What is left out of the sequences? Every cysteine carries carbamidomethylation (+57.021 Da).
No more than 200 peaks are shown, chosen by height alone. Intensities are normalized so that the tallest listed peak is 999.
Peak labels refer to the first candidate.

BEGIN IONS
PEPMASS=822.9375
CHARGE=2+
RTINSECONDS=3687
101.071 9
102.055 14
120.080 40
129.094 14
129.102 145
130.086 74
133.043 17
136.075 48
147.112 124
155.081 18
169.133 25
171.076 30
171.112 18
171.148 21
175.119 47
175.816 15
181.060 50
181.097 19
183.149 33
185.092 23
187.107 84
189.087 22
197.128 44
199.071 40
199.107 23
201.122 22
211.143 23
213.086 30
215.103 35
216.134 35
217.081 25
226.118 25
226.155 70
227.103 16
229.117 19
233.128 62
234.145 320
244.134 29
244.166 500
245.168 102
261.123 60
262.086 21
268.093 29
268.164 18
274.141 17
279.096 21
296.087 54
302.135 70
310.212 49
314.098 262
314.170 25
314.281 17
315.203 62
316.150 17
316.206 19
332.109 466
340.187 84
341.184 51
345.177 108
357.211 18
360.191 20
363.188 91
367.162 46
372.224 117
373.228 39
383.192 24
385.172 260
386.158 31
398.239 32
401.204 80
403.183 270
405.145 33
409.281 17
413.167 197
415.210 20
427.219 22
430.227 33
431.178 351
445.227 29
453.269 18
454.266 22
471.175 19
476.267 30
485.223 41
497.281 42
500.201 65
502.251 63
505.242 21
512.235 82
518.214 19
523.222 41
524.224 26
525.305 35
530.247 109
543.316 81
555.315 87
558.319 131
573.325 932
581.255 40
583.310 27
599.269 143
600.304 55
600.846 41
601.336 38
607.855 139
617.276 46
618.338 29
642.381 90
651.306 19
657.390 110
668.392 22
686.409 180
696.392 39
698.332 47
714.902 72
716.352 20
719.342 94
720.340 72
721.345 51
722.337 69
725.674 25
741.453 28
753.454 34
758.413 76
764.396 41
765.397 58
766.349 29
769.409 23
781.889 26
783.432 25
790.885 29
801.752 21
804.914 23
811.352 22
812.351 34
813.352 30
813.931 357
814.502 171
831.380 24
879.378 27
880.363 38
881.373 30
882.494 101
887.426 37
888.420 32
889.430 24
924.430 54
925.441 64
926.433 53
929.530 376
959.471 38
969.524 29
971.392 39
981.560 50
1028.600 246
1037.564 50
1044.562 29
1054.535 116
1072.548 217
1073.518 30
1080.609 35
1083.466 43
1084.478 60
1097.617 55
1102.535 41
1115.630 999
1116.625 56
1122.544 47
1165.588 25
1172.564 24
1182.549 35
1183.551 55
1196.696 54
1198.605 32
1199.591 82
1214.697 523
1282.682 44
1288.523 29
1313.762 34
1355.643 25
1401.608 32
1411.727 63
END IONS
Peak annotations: 147.11 [y1]; 234.15 [y2]; 363.19 [y3]; 476.27 [y4]; 573.33 [y5]; 686.41 [y6]; 814.50 [y7]; 929.53 [y8]; 1028.60 [y9]; 1115.63 [y10]; 558.32 [y10^2+]; 1214.70 [y11]; 607.86 [y11^2+]; 1313.76 [y12]; 657.39 [y12^2+]; 714.90 [y13^2+]; 758.41 [y14^2+]; 217.08 [b2]; 332.11 [b3]; 431.18 [b4]; 530.25 [b5]; 617.28 [b6]; 716.35 [b7]; 831.38 [b8]; 959.47 [b9]; 1072.55 [b10]; 1282.68 [b12]; 1411.73 [b13]; 129.10 [y1-H2O]; 130.09 [y1-NH3]; 216.13 [y2-H2O]; 345.18 [y3-H2O]; 555.32 [y5-H2O]; 668.39 [y6-H2O]; 1097.62 [y10-H2O]; 1196.70 [y11-H2O]; 199.07 [b2-H2O]; 314.10 [b3-H2O]; 413.17 [b4-H2O]; 512.24 [b5-H2O]; 599.27 [b6-H2O]; 698.33 [b7-H2O]; 1054.54 [b10-H2O]; 102.06 [a1]; 189.09 [a2]; 403.18 [a4]; 502.25 [a5]; 1044.56 [a10]; 813.93 [parent-H2O^2+]; 183.15 [internal LP-CO]; 187.11 [internal VS]; 211.14 [internal LP]; 215.10 [internal DV]; 302.14 [internal SDV]; 314.17 [internal DVV]; 340.19 [internal PLE]; 357.21 [internal DKL]; 401.20 [internal SDVV]; 427.22 [internal PLES]; 430.23 [internal SVDK]; 453.27 [internal LPLE]; 454.27 [internal DKLP]; 1116.63 [y10 M+1]
Proposed sequence: ESDVVSVDKLPLESK, 99%
Molecular formula: C71H121N17O27; Monoisotopic mass: 1643.8618 Da; Mass error: -0.8 ppm; Matched intensity: 63%; Backbone bonds with an ion: 14 of 14; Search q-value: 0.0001; Residues whose order the peaks leave open: none

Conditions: Organism of origin: Lathyrus oleraceus. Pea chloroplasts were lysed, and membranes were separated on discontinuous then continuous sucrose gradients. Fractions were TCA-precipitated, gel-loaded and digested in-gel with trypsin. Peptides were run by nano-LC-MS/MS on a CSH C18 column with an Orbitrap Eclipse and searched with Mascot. Recorded for this sample: material: chloroplast membrane fraction; extract: sucrose gradient membrane fraction, in-gel tryptic digest. Proteins were digested with trypsin. The experiment used Orbitrap Eclipse as its mass spectrometer.